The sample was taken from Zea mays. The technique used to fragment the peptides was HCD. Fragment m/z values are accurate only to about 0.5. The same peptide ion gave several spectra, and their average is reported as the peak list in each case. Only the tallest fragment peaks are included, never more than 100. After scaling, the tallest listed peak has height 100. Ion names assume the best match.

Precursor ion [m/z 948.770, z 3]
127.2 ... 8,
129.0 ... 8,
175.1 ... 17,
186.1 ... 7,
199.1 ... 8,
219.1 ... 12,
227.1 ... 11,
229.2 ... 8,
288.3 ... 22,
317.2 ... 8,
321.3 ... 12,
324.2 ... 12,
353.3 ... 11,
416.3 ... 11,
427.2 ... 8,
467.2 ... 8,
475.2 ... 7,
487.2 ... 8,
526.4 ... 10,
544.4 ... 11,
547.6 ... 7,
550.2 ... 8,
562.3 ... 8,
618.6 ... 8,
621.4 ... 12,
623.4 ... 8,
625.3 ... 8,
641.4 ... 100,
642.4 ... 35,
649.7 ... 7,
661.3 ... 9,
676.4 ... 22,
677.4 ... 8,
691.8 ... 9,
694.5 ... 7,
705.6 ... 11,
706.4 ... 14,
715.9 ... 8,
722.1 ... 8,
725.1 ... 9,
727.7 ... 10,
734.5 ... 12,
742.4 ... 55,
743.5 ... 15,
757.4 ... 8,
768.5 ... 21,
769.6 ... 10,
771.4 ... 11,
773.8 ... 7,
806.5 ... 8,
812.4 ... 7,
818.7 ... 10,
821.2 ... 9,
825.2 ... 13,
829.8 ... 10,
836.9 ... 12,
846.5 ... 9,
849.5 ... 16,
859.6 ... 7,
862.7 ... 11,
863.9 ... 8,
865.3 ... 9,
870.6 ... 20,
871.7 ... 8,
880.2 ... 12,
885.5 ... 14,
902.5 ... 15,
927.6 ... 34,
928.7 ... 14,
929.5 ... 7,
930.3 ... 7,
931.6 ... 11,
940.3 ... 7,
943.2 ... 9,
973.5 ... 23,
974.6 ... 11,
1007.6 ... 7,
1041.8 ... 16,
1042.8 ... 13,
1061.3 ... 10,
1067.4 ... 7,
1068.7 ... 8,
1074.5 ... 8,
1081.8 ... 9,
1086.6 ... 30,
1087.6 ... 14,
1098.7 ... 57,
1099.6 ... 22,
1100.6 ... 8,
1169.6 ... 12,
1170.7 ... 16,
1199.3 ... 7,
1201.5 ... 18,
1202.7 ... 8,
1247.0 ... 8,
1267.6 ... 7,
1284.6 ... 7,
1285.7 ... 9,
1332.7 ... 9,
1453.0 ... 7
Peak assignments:
175.1 → y1 +R
288.3 → y2 +L
416.3 → y3 +Q
544.4 → y4 +Q
641.4 → y5 +P
321.3 → y5^2+
742.4 → y6 +T
870.6 → y7 +Q
927.6 → y8 +G
1098.7 → y10 +GN
1169.6 → y11 +A
1284.6 → y12 +D
880.2 → y16^2+
353.3 → b3 +NTH
676.4 → b6 +PPE
973.5 → b9 +PEA
1086.6 → b10 +I
1201.5 → b11 +D
1332.7 → b12 +M
526.4 → y4-18
623.4 → y5-18
1267.6 → y12-17
199.1 → b2-17
885.5 → b8-17
902.5 → b8 or b17^2+
943.2 → precursor-18^3+
642.4 → y5 isotope
677.4 → b6 isotope
743.5 → y6 isotope
871.7 → y7 isotope
928.7 → y8 isotope
974.6 → b9 isotope
1087.6 → b10 isotope
1099.6 → y10 isotope
1202.7 → b11 isotope
Top candidate: NTHPPEPEAIDMNNDAGNGQTPQQLR [confident, 99%]
Order not fixed by the main ion series: N1-H3, P4-E6, P7-A9, G17-N18